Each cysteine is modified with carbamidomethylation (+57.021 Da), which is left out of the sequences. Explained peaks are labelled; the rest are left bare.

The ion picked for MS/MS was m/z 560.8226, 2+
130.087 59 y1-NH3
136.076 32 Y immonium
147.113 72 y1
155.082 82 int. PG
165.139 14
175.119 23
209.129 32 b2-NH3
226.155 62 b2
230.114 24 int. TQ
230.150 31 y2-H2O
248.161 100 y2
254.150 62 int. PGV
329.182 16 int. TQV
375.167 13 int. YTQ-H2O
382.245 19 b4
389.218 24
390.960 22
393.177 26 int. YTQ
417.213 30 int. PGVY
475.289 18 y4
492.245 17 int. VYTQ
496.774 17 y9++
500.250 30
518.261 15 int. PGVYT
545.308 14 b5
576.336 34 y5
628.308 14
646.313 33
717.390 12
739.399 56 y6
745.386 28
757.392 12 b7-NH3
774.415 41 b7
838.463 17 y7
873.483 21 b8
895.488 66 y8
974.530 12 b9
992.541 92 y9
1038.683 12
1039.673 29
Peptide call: KPGVYTQVTK [0.99]
Modifications: none; Theoretical neutral mass: 1119.6288 Da; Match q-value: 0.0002; Taxon: Equus caballus; Measured neutral mass: 1119.631 Da; Order taken from the database: none

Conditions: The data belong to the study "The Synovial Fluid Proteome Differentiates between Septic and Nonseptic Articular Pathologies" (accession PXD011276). The sample comes from Equus caballus. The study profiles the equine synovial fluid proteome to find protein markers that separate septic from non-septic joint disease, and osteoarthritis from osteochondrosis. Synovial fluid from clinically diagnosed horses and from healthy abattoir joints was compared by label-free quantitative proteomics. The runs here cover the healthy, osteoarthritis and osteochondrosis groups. Recorded for this sample: material: synovial fluid; health: osteoarthritis; extract: ProteoMiner low-abundance protein enrichment, on-bead tryptic digest. The sample was digested using trypsin. The peptides were measured on Q Exactive.